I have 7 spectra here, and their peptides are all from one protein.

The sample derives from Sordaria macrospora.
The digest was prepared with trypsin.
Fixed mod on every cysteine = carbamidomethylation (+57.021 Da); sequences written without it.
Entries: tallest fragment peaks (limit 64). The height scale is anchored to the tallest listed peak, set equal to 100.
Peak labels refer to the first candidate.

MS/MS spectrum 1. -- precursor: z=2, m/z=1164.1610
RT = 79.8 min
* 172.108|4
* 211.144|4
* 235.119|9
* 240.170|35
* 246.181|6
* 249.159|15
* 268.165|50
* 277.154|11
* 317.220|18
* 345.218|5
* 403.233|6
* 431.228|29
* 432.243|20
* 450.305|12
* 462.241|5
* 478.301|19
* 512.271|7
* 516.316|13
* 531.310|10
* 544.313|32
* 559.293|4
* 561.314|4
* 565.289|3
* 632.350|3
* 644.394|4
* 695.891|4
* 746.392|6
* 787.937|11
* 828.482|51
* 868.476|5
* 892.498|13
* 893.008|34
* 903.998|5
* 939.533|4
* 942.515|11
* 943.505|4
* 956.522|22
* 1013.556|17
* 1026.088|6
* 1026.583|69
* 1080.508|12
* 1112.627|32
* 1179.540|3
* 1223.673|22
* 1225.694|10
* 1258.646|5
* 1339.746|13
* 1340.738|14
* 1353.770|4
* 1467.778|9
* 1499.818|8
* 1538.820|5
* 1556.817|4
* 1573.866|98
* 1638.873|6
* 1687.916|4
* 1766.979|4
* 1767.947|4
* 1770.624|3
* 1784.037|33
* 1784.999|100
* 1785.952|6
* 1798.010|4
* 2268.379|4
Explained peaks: internal LP at 211.144, internal PH at 235.119, y2+ at 246.181, a2+ at 249.159, internal LPG at 268.165, b2+ at 277.154, y3+ at 317.220, a4+ at 403.233, b4+ at 431.228, y4+ at 432.243, internal LPHN at 462.241, internal PGIPL at 478.301, internal PSLVD at 512.271, a5+ at 516.316, y5+ at 531.310, b5+ at 544.313, internal PLPHN at 559.293, internal PHNIV at 561.314, internal PHNIVA at 632.350, y6+ at 644.394, y8+ at 828.482, y17++ at 892.498, b18-H2O++ at 939.533, y9+ at 942.515, y10+ at 1013.556, y20++ at 1026.088, y11+ at 1112.627, y12+ at 1225.694, y13+ at 1339.746, y13+ isotope at 1340.738, b14+ at 1499.818, y15-NH3+ at 1556.817, y15+ at 1573.866, y17-NH3+ at 1766.979, y17+ at 1784.037
First choice: YLPGIPLPHNIVANPSLVDAVK (confidence 0.99)

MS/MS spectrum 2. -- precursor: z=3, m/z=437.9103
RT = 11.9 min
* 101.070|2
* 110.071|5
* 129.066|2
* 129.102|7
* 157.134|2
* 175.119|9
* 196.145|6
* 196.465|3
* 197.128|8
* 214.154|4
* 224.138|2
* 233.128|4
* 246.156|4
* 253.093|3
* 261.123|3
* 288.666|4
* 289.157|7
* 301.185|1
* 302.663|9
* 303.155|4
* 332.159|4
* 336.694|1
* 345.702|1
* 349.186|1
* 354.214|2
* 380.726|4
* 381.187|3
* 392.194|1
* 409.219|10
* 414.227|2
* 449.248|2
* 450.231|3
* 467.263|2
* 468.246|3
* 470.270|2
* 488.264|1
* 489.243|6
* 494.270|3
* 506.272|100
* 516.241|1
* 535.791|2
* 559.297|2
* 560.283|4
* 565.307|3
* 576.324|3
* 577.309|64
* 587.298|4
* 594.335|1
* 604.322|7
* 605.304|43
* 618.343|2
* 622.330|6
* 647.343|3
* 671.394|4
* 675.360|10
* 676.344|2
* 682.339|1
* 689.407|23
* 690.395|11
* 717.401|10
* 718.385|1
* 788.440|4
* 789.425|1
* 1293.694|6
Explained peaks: a1+ at 101.070, imm H at 110.071, y1+ at 175.119, a2+ at 214.154, b2-H2O+ at 224.138, internal PY-CO at 233.128, y2+ at 246.156, internal DH at 253.093, internal PY at 261.123, y5++ at 289.157, b5-H2O++ at 302.663, b5-NH3++ at 303.155, internal APY at 332.159, y6++ at 345.702, internal KDH at 381.187, y3-NH3+ at 392.194, y3+ at 409.219, y7++ at 414.227, b4-H2O+ at 467.263, b4-NH3+ at 468.246, y4-H2O+ at 488.264, y4-NH3+ at 489.243, internal IKDH at 494.270, y4+ at 506.272, y9++ at 535.791, y5-NH3+ at 560.283, y5+ at 577.309, a5+ at 594.335, b5-H2O+ at 604.322, b5-NH3+ at 605.304, b5+ at 622.330, y6+ at 690.395, b6-H2O+ at 717.401, b6-NH3+ at 718.385, b7-H2O+ at 788.440, b7-NH3+ at 789.425
First choice: QIKDHIAPYAR (confidence 0.99)

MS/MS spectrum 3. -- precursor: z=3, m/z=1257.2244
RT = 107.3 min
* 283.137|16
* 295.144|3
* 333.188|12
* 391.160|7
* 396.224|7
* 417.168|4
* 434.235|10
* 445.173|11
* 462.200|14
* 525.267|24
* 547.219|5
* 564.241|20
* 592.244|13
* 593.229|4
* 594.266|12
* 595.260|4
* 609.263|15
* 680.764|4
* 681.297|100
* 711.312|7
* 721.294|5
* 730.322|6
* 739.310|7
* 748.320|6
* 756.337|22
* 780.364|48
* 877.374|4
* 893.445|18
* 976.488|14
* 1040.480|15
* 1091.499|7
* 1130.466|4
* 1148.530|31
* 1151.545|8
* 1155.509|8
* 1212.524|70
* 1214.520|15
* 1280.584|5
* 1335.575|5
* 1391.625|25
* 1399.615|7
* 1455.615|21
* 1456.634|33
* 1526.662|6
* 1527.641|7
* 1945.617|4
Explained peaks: internal PGQ at 283.137, internal FF at 295.144, y3+ at 333.188, internal NEF at 391.160, internal PGQI at 396.224, y4+ at 434.235, b4-NH3+ at 445.173, b4+ at 462.200, internal PGQIE at 525.267, internal TFWE at 564.241, b5-NH3+ at 592.244, y5+ at 594.266, b5+ at 609.263, y6+ at 681.297, b6-NH3+ at 739.310, b6+ at 756.337, y7+ at 780.364, y8+ at 893.445, y9-CH4SO+ at 976.488, y9+ at 1040.480, y11-CH4SO+ at 1148.530, b10+ at 1151.545, y10+ at 1155.509, y11+ at 1212.524, b11+ at 1280.584, y13-CH4SO+ at 1391.625, y13+ at 1455.615, y14+ at 1526.662
First choice: FANEFFPGQIEPSTFWEESAGWGDM(ox)IVSCTSAR (confidence 0.99)

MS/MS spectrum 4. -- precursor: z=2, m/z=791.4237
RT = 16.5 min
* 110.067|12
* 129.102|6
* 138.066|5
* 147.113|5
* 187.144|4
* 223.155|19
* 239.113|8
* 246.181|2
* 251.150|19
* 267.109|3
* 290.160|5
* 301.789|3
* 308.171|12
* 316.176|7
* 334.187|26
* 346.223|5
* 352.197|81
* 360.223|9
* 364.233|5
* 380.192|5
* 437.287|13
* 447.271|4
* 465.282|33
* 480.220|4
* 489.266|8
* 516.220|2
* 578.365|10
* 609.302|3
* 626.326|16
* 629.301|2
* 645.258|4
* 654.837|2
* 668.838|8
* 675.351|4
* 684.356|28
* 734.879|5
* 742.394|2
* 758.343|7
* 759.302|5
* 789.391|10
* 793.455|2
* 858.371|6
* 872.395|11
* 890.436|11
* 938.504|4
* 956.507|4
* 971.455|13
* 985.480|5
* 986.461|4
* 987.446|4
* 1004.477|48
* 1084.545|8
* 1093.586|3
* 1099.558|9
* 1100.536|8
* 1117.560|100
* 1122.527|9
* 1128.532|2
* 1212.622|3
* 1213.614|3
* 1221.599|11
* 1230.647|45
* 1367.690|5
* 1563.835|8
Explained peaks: y1-H2O+ at 129.102, y1+ at 147.113, a2+ at 187.144, internal HI-CO at 223.155, internal TH at 239.113, y2+ at 246.181, internal HI at 251.150, internal HE at 267.109, b3-H2O+ at 334.187, b3+ at 352.197, y3+ at 360.223, internal HII at 364.233, a4+ at 437.287, b4-H2O+ at 447.271, b4+ at 465.282, internal HENV at 480.220, y4+ at 489.266, internal NTYH at 516.220, b5+ at 578.365, y5-NH3+ at 609.302, y5+ at 626.326, b11++ at 668.838, y11-H2O++ at 675.351, y11++ at 684.356, y12++ at 734.879, y6+ at 789.391, b7+ at 793.455, y7+ at 890.436, b8-H2O+ at 938.504, y8-H2O+ at 986.461, y8-NH3+ at 987.446, y8+ at 1004.477, b9+ at 1093.586, y9-H2O+ at 1099.558, y9-NH3+ at 1100.536, y9+ at 1117.560, y10-NH3+ at 1213.614, y10+ at 1230.647
First choice: LTHIINTYHENVK (confidence 0.99)

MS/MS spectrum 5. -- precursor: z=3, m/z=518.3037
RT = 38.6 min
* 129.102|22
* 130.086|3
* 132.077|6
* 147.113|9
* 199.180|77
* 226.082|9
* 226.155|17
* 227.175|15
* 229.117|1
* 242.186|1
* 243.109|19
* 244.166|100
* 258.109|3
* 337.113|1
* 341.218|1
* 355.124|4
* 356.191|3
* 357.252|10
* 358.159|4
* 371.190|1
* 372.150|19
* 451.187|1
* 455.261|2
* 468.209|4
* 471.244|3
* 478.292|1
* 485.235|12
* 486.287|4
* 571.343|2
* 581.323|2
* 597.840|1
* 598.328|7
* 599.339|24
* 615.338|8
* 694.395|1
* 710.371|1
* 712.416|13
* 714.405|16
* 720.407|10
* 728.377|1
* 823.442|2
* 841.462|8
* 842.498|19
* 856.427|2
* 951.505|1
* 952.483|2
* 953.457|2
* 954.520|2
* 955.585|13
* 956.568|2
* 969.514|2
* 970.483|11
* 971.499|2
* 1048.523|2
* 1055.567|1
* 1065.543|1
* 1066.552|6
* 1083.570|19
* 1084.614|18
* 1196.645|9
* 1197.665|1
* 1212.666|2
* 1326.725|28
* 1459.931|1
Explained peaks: y1-H2O+ at 129.102, y1-NH3+ at 130.086, y1+ at 147.113, a2+ at 199.180, y2-H2O+ at 226.155, b2+ at 227.175, internal VE at 229.117, internal IK at 242.186, internal NQ at 243.109, y2+ at 244.166, internal QE at 258.109, b3+ at 341.218, internal INQ at 356.191, y3+ at 357.252, internal VEE at 358.159, internal QEI at 371.190, internal NQE at 372.150, internal VEEI at 471.244, y8++ at 478.292, internal INQE at 485.235, y4+ at 486.287, y10-H2O++ at 597.840, b5+ at 598.328, y5+ at 615.338, y6+ at 714.405, y12++ at 720.407, y7+ at 842.498, y8+ at 955.585, y9+ at 1084.614, b10+ at 1196.645, y10+ at 1212.666, y11+ at 1326.725
First choice: IINQEIKVEEIPK (confidence 0.99)

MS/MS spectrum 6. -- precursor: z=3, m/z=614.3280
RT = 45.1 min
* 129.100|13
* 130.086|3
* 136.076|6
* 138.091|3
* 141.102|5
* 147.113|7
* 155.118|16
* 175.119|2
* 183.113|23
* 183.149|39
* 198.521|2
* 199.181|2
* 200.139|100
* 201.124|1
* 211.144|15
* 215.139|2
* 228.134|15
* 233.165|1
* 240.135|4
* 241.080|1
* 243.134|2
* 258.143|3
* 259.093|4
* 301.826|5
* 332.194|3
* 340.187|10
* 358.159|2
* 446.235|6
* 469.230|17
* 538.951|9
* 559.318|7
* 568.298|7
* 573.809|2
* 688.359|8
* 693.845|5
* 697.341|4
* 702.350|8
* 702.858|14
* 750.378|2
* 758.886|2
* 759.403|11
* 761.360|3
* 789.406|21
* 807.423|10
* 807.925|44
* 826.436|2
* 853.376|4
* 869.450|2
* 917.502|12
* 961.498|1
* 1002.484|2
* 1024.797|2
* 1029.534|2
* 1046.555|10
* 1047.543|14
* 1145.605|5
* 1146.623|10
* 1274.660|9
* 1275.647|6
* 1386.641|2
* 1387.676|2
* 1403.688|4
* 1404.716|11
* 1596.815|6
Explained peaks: y1-NH3+ at 130.086, y2++ at 138.091, y1+ at 147.113, internal LP-CO at 183.149, a2+ at 200.139, internal LP at 211.144, internal IE-CO at 215.139, b2+ at 228.134, internal EE-H2O at 241.080, internal IE at 243.134, y2-NH3+ at 258.143, internal EE at 259.093, y3+ at 332.194, internal PIE at 340.187, internal EEV at 358.159, y4+ at 446.235, internal PIEE at 469.230, y5+ at 559.318, b10-H2O++ at 568.298, y6+ at 688.359, y12-NH3++ at 693.845, internal PIEEVE at 697.341, y12++ at 702.350, y12++ isotope at 702.858, y13-NH3++ at 750.378, y13++ at 758.886, y7+ at 789.406, y14++ at 807.423, y8+ at 917.502, y9-NH3+ at 1029.534, y9+ at 1046.555, y10+ at 1145.605, y11+ at 1274.660, y12+ at 1403.688, y14-NH3+ at 1596.815
First choice: NLPIEEVEKTELNGQK (confidence 0.99)

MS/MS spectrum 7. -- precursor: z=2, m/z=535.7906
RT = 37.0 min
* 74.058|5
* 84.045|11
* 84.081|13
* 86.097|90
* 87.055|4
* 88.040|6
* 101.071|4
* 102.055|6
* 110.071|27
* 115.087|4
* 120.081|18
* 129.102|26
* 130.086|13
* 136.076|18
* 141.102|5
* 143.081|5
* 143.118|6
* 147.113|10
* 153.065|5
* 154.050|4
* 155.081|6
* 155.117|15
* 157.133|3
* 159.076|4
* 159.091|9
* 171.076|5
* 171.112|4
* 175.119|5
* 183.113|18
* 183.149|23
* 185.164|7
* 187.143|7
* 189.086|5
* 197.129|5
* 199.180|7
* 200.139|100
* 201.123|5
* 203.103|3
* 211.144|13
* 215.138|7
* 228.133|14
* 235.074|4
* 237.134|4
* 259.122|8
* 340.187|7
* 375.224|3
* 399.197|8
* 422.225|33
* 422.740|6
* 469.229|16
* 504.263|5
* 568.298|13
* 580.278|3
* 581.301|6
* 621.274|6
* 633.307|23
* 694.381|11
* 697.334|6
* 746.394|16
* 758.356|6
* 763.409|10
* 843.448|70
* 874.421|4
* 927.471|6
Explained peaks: imm E-H2O at 84.045, imm K-NH3 at 84.081, imm L/I at 86.097, a1+ at 87.055, imm E at 102.055, y1-H2O+ at 129.102, y1-NH3+ at 130.086, y1+ at 147.113, internal LP-CO at 183.149, a2+ at 200.139, internal LP at 211.144, b2+ at 228.133, internal PIE at 340.187, y3+ at 375.224, y7++ at 422.225, internal PIEE at 469.229, y4+ at 504.263, internal PIEEV at 568.298, y5+ at 633.307, internal PIEEVE at 697.334, y6+ at 746.394, y7+ at 843.448
First choice: NLPIEEVEK (confidence 0.99)

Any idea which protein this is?
Glycerol-3-phosphate dehydrogenase [NAD(+)] (SMACR_01427, A0A8S8ZVL7).

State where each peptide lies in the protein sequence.
LTHIINTYHENVK (193-205), YLPGIPLPHNIVANPSLVDAVK (206-227), QIKDHIAPYAR (247-257), FANEFFPGQIEPSTFWEESAGWGDMIVSCTSAR (420-452), NLPIEEVEK (464-472), NLPIEEVEKTELNGQK (464-479), IINQEIKVEEIPK (511-523).

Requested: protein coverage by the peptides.
108 of 526 amino acid residues (21%).